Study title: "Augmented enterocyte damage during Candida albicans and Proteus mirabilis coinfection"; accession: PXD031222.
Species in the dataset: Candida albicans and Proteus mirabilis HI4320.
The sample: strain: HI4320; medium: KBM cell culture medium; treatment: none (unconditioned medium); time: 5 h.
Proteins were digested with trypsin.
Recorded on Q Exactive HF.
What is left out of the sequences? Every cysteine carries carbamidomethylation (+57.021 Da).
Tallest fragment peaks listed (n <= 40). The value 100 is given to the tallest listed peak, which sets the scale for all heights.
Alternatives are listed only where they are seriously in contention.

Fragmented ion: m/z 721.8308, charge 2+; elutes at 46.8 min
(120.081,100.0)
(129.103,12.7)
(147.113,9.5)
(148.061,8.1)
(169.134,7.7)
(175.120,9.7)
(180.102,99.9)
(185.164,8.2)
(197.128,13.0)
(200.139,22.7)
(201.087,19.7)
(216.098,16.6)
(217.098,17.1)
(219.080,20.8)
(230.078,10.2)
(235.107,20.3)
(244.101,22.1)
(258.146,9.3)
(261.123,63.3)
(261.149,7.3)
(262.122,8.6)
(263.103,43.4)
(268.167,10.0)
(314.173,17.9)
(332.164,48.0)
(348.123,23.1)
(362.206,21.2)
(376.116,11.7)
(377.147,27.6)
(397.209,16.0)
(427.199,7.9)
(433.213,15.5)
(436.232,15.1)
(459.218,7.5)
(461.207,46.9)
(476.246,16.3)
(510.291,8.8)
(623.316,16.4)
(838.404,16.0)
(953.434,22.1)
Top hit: FDNIDSQFNSQK - 0.99
Modifications: none
Theoretical neutral mass: 1441.6474 Da
Cleavages seen: 8 of 11
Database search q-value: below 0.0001
Species: Proteus mirabilis
Precursor neutral mass: 1441.647 Da
Order not fixed by the main ion series: F1-D2, S6-Q7, S10-Q11
Identified fragments: [(120.08, "imm F"), (129.10, "y1-18"), (147.11, "y1"), (235.11, "a2"), (258.15, "y2-17"), (263.10, "b2"), (362.21, "y3"), (377.15, "b3"), (459.22, "y4-17"), (476.25, "y4"), (623.32, "y5"), (838.40, "y7"), (953.43, "y8")]